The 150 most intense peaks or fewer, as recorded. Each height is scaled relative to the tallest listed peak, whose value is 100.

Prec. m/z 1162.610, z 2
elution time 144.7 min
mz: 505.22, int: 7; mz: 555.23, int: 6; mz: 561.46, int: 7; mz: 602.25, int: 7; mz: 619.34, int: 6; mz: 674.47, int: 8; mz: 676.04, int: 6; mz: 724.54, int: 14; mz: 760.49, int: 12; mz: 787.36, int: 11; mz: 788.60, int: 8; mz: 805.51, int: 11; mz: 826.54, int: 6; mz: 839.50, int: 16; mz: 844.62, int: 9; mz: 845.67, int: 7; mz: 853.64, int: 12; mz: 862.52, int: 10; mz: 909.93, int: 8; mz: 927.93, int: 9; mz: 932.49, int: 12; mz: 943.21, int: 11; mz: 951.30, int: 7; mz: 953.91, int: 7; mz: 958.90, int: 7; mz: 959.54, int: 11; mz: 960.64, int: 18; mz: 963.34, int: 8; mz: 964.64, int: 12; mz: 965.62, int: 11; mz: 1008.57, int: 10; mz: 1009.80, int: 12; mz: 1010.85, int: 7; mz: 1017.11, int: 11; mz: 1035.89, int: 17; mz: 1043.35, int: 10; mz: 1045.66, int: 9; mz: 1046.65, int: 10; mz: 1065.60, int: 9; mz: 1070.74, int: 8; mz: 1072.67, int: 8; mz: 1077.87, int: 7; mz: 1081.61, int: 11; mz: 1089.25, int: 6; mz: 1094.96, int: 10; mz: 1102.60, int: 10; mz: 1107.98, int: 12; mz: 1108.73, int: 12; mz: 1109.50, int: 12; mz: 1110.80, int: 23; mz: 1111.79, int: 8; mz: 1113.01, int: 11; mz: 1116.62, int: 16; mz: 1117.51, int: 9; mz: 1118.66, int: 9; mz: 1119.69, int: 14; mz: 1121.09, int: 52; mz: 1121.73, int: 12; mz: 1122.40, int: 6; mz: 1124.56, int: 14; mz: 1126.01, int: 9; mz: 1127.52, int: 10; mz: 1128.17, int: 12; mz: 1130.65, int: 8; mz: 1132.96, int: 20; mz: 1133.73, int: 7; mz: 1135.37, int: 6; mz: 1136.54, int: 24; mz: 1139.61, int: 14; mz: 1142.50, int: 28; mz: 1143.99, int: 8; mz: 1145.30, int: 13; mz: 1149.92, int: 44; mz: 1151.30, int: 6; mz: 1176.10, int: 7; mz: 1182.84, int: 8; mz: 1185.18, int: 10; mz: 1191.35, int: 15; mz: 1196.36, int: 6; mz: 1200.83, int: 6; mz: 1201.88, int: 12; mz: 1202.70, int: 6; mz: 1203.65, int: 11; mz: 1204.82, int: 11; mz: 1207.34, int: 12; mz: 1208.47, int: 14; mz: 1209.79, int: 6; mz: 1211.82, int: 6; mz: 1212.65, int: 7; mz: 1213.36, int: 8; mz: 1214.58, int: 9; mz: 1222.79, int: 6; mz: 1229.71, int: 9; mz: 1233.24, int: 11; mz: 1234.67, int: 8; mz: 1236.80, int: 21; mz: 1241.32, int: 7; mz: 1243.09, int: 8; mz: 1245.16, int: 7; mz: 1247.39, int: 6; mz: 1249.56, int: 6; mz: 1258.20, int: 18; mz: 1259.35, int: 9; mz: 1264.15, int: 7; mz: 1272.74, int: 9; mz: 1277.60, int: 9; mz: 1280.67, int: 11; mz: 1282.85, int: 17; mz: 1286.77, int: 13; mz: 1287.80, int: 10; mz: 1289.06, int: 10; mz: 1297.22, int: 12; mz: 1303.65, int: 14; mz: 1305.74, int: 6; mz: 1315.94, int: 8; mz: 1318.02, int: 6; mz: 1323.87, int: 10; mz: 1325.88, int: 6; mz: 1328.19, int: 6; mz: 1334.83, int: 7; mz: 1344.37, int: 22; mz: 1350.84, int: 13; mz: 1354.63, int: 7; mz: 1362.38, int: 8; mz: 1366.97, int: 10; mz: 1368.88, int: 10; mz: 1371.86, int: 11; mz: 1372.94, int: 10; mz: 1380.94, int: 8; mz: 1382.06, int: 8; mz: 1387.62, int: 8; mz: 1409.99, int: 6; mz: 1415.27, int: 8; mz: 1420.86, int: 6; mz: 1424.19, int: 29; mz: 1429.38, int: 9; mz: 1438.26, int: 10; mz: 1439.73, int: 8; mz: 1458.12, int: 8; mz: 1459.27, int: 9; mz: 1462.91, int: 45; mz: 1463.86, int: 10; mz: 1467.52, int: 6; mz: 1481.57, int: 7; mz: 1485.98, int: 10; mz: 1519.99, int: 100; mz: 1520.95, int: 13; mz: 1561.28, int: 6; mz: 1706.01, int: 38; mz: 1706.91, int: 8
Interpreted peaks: 561.46: y3 | 724.54: y4 | 839.50: y5 | 1065.60: y7 | 1236.80: y9 | 1462.91: y11 | 1519.99: y12 | 760.49: y12++ | 1706.01: y13 | 853.64: y13++ | 960.64: y15++ | 1017.11: y16++ | 805.51: b6 | 862.52: b7 | 959.54: b8 | 844.62: b7-H2O or y13-H2O++ | 1463.86: y11 isotope | 1520.95: y12 isotope | 1706.91: y13 isotope
Best candidate: YQITLWGPEGNILDYANK[TMT6plex] (very high, 99%)
PTMs: a TMT 6/10/11-plex tag on K18 | Monoisotopic mass: 2323.2051 Da | Explained intensity: 22% | Bond coverage: 11 of 17 | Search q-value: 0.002 | Protein: Alpha-N-acetylglucosaminidase (Naglu, O88325) | Species: Mus musculus | Measured neutral mass: 2323.205 Da

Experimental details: Derived from Mus musculus. Protease for the digest: trypsin. Dissociation method: CID. The fragment scans are low resolution (about ±0.5 m/z).